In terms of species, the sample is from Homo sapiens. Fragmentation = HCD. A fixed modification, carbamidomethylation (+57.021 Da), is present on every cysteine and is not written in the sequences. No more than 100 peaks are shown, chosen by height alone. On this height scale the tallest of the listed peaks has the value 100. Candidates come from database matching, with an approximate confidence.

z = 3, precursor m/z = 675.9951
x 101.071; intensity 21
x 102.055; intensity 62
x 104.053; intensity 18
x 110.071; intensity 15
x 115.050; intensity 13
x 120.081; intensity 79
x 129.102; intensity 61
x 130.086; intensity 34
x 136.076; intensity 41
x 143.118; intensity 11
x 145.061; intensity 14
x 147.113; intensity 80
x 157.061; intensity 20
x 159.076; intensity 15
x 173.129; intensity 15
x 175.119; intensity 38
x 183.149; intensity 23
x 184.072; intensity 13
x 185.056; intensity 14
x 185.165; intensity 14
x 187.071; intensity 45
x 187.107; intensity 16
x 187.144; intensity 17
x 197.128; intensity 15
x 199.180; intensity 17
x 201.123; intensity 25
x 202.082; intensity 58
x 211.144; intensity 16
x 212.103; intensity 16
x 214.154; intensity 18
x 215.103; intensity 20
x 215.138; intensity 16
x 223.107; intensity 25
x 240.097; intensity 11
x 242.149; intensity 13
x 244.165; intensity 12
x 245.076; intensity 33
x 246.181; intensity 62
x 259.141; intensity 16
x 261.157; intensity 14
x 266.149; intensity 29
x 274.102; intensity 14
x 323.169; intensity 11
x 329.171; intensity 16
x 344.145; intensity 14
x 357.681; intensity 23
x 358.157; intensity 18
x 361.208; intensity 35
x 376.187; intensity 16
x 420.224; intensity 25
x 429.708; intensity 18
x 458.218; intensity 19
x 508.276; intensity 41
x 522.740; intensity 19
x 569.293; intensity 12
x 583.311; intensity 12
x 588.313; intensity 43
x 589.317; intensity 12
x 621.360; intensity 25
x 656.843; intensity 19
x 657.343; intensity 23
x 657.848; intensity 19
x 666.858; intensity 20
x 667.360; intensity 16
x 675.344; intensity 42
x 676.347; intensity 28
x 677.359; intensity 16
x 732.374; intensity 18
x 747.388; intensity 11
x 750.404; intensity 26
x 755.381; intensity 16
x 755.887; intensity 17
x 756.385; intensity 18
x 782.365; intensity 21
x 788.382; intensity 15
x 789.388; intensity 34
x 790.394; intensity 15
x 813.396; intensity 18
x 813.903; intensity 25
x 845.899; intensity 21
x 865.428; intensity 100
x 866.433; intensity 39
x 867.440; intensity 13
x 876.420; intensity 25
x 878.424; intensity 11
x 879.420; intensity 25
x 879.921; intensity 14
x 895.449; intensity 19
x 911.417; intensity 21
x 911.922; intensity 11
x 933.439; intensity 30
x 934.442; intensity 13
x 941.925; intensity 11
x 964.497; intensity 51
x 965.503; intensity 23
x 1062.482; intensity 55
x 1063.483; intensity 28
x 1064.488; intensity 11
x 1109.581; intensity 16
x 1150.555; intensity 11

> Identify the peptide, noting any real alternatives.
1) PPAPGPASGGSGEVDELFDVK 99%

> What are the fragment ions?
147.11 [y1]; 246.18 [y2]; 361.21 [y3]; 508.28 [y4]; 621.36 [y5]; 750.40 [y6]; 865.43 [y7]; 964.50 [y8]; 1150.56 [y10]; 266.15 [b3]; 420.22 [b5]; 588.31 [b7]; 732.37 [b9]; 789.39 [b10]; 876.42 [b11]; 933.44 [b12]; 1062.48 [b13]; 129.10 [y1-18]; 130.09 [y1-17]; 184.07 [internal SGG-18]; 202.08 [internal SGG]; 274.10 [internal SGE]; 323.17 [internal PAPG]; 344.15 [internal EVD]; 376.19 [internal LFD]; 102.06 [imm(E)]; 120.08 [imm(F)]; 589.32 [b7 M+1]; 790.39 [b10 M+1]; 866.43 [y7 M+1]; 867.44 [y7 M+2]; 934.44 [b12 M+1]; 965.50 [y8 M+1]; 1063.48 [b13 M+1]; 1064.49 [b13 M+2]

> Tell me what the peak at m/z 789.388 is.
The peak at m/z 789.388 belongs to b10, i.e. the first 10 residues (PPAPGPASGG), charge 1+.